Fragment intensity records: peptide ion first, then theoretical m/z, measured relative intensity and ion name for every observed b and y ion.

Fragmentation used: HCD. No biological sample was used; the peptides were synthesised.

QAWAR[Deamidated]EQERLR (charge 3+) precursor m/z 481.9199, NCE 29
175.119 [8.0] [y1]
200.103 [9.0] [b2]
222.656 [5.0] [y3++]
287.177 [1.0] [y4++]
288.203 [1.0] [y2]
351.206 [16.0] [y5++]
386.182 [1.0] [b3]
415.728 [51.0] [y6++]
444.304 [4.0] [y3]
494.270 [38.0] [y7++]
529.789 [96.0] [y8++]
614.305 [52.0] [b5]
622.828 [100.0] [y9++]
658.347 [23.0] [y10++]

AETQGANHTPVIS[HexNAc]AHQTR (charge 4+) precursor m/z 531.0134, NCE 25
175.119 [2.0] [y1]
201.087 [100.0] [b2]
271.146 [5.0] [y4++]
276.167 [2.0] [y2]
302.135 [14.0] [b3]
306.664 [2.0] [y5++]
404.225 [7.0] [y3]
404.551 [2.0] [y9+++]
430.193 [2.0] [b4]
455.704 [3.0] [b9++]
541.284 [13.0] [y4]
553.765 [5.0] [b11++]
564.620 [18.0] [y14+++]
606.323 [16.0] [y9++]
607.306 [9.0] [y15+++]
610.307 [18.0] [b12++]
612.321 [8.0] [y5]
640.989 [52.0] [y16+++]
684.003 [5.0] [y17+++]
846.427 [6.0] [y14++]

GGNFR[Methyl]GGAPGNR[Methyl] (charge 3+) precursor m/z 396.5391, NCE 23
115.050 [7.0] [b2]
189.135 [2.0] [y1]
229.130 [100.0] [y4++]
264.648 [2.0] [y5++]
273.643 [2.0] [b5++]
303.178 [2.0] [y2]
360.199 [23.0] [y3]
366.183 [2.0] [b8++]
406.728 [7.0] [y8++]
414.709 [2.0] [b9++]
457.252 [68.0] [y4]
480.262 [33.0] [y9++]
528.289 [2.0] [y5]
537.284 [44.0] [y10++]
546.278 [3.0] [b5]
565.794 [3.0] [y11++]
603.300 [2.0] [b6]
642.332 [4.0] [y7]
660.321 [5.0] [b7]
731.358 [32.0] [b8]

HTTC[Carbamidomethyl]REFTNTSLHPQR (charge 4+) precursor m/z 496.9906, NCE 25
400.230 [100.0] [y3]
529.244 [40.0] [b13+++]
537.289 [20.0] [y4]
582.950 [40.0] [y14+++]
616.632 [60.0] [y15+++]
668.291 [20.0] [b11++]
724.833 [20.0] [b12++]

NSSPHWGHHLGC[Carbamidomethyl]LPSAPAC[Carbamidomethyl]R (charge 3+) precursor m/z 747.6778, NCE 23
202.082 [4.0] [b2]
379.684 [5.0] [y7++]
503.239 [4.0] [y4]
520.726 [6.0] [b9++]
523.226 [1.0] [b5]
577.268 [10.0] [b10++]
605.779 [2.0] [b11++]
669.824 [4.0] [y12++]
685.794 [8.0] [b12++]
709.305 [2.0] [b6]
738.353 [14.0] [y13++]
742.336 [100.0] [b13++]
758.361 [39.0] [y7]
766.864 [6.0] [y14++]
859.904 [6.0] [y15++]
869.897 [3.0] [b16++]
871.445 [4.0] [y8]
928.433 [2.0] [y16++]
976.960 [11.0] [y17++]
1020.476 [2.0] [y18++]
1031.476 [2.0] [y9]
1040.445 [1.0] [b9]
1088.498 [8.0] [y10]
1201.582 [1.0] [y11]

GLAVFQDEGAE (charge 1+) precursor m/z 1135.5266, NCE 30
148.060 [6.0] [y1]
171.113 [24.0] [b2]
219.098 [4.0] [y2]
242.150 [100.0] [b3]
341.218 [50.0] [b4]
405.162 [9.0] [y4]
488.287 [17.0] [b5]
520.189 [31.0] [y5]
616.345 [5.0] [b6]
648.247 [25.0] [y6]
731.372 [6.0] [b7]
795.316 [13.0] [y7]
860.415 [5.0] [b8]

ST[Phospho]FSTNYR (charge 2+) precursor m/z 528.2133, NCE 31
175.119 [8.0] [y1]
269.053 [4.0] [b2]
338.182 [4.0] [y2]
394.190 [2.0] [y6++]
452.225 [10.0] [y3]
553.273 [26.0] [y4]
640.305 [100.0] [y5]
787.373 [28.0] [y6]

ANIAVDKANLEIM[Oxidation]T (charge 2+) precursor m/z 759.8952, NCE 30
120.066 [5.0] [y1]
186.087 [100.0] [b2]
267.101 [89.0] [y2]
299.171 [60.0] [b3]
370.208 [37.0] [b4]
380.185 [27.0] [y3]
469.277 [13.0] [b5]
505.785 [3.0] [b10++]
570.306 [11.0] [b11++]
584.304 [5.0] [b6]
622.312 [3.0] [y5]
700.366 [2.0] [b13++]
712.399 [9.0] [b7]
783.436 [9.0] [b8]
897.479 [11.0] [b9]
935.487 [3.0] [y8]
1010.563 [8.0] [b10]
1050.514 [13.0] [y9]
1139.605 [30.0] [b11]
1149.582 [9.0] [y10]
1220.619 [13.0] [y11]
1252.690 [13.0] [b12]

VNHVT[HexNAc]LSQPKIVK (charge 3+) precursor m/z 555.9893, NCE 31
147.113 [16.0] [y1]
214.119 [5.0] [b2]
246.181 [17.0] [y2]
351.178 [100.0] [b3]
359.265 [5.0] [y3]
450.246 [52.0] [b4]
584.413 [37.0] [y5]
799.504 [28.0] [y7]
912.588 [19.0] [y8]